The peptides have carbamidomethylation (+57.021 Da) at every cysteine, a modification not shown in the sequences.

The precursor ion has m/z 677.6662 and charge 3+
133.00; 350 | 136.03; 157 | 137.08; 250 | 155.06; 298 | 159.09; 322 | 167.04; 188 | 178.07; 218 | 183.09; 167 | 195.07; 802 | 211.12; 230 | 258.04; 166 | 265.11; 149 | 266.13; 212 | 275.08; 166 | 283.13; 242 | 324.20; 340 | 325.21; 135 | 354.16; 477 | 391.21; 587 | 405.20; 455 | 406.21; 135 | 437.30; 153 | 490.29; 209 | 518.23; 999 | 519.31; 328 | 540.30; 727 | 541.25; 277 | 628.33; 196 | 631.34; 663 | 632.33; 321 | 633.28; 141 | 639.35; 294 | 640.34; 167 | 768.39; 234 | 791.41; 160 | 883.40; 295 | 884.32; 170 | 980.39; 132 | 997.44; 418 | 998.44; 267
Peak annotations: y1 at 155.06; y2 at 283.13; y3 at 354.16; y4 at 540.30; y5 at 639.35; y6 at 768.39; y7 at 883.40; y8 at 997.44; b2 at 195.07; b4 at 405.20; b5 at 518.23; b6 at 631.34; b7 at 791.41; y1-H2O at 137.08; y2-H2O at 265.11; y2-NH3 at 266.13; y8-NH3 at 980.39; a2 at 167.04; y3²⁺ or b2-NH3 at 178.07; a5 or y8-H2O²⁺ at 490.29; imm(W) at 159.09; b4 M+1 at 406.21; b5 M+1 at 519.31; y4 M+1 at 541.25; y7 M+1 at 884.32; y8 M+1 at 998.44
Sequence: GHPIIICNENDEVWAQK(+8), probability 0.99
Monoisotopic mass: 2029.9771 Da; Precursor mass error: -0.2 ppm; Share of listed intensity explained: 73%; Cleavages seen: 13 of 16; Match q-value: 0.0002; Protein's organism: Saccharomyces cerevisiae; Neutral mass: 2029.977 Da; Residues whose order the peaks leave open: G1-H2, P3-I4, N8-E9

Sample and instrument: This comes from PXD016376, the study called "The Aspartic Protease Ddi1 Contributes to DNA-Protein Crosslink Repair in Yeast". In terms of species, the sample is from Saccharomyces cerevisiae. Recorded for this sample: material: chromatin fraction. Enzyme: trypsin. MS2 spectra: HCD, acquired on Orbitrap Fusion. Fragment m/z values are accurate only to about 0.5.